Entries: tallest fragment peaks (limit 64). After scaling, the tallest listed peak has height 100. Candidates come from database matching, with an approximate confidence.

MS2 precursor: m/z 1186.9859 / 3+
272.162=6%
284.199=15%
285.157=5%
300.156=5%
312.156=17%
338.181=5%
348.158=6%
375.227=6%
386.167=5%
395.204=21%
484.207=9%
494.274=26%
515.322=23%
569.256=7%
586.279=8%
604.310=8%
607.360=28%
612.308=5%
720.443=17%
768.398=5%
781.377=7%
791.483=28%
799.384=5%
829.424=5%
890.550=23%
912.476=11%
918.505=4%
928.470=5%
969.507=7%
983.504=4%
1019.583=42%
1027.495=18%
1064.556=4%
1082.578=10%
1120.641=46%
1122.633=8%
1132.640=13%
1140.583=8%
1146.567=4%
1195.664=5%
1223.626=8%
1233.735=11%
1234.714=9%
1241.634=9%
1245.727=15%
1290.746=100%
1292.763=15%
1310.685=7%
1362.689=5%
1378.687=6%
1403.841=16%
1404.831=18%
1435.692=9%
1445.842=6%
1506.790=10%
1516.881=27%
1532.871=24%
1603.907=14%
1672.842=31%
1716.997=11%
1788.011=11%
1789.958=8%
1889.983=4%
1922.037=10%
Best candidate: ALVPVDGDTTILDLTLGNFAEIGLTEVAIIVGYR, 99%
Theoretical neutral mass: 3557.9233 Da; Bonds covered: 20 of 33; Protein's organism: Streptomyces rimosus; Order not shown by the fragments: A1-V3, P4-T10, L14-L16, G17-F19, Y33-R34
Peaks accounted for: 338.181 [y2], 395.204 [y3], 494.274 [y4], 607.360 [y5], 720.443 [y6], 791.483 [y7], 890.550 [y8], 1019.583 [y9], 1120.641 [y10], 1233.735 [y11], 1290.746 [y12], 1403.841 [y13], 1532.871 [y14], 1603.907 [y15], 1922.037 [y18], 284.199 [b3], 969.507 [b10], 1082.578 [b11], 1195.664 [b12], 1310.685 [b13], 1064.556 [b11-H2O], 1506.790 [b15-H2O], 272.162 [internal TLG], 285.157 [internal LGN], 300.156 [internal EIG], 312.156 [internal PVD], 348.158 [internal FAE], 484.207 [internal PVDGD]

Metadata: The specimen is from Streptomyces rimosus subsp. rimosus. Sample details: material: cells. The digest was prepared with trypsin. Measured on Q Exactive HF. Multiply charged fragments may be listed at their singly charged m/z, since the data were charge-deconvoluted.